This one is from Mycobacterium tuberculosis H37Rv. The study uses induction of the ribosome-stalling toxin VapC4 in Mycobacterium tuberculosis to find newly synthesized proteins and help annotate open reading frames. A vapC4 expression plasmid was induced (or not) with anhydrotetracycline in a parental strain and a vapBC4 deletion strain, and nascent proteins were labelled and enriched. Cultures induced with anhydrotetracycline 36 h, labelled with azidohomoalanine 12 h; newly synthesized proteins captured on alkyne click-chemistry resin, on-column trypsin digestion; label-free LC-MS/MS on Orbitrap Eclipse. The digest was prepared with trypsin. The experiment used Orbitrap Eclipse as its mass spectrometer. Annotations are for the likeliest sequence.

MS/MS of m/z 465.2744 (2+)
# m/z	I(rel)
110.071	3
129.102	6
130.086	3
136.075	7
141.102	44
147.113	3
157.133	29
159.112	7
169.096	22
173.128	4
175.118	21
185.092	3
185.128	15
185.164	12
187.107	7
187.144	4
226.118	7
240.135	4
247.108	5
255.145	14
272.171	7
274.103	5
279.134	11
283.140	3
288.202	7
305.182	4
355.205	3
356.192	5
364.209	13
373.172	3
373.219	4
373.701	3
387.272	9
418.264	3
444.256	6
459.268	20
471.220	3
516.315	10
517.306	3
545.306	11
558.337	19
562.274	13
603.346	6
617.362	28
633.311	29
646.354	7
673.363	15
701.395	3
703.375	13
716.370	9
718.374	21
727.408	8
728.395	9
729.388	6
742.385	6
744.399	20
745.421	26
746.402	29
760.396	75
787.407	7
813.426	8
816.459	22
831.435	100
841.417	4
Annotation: 157.133 a2+ | 175.118 y1+ | 185.128 b2+ | 288.202 y2+ | 364.209 y6-H2O++ | 373.219 y6++ | 387.272 y3+ | 516.315 y4+ | 617.362 y5+ | 727.408 y6-H2O+ | 728.395 y6-NH3+ | 745.421 y6+ | 816.459 y7+
Ranked matches:
1) LAQTEVIR 0.99
PTMs: none | Precursor error: +0.1 ppm | Bonds covered: 7 of 7 | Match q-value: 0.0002 | Source protein: Peptide synthetase MbtF (Peptide synthase) (mbtF, O05819) | Residues: 1066-1073 | Protein's organism: Mycobacterium tuberculosis | Measured neutral mass: 928.534 Da
Another precursor seems to contribute: VLDGQLGTK/2 at m/z 465.77, with 147.113 y1+ | 305.182 y3+ | 418.264 y4+ | 603.346 y6+ | 718.374 y7+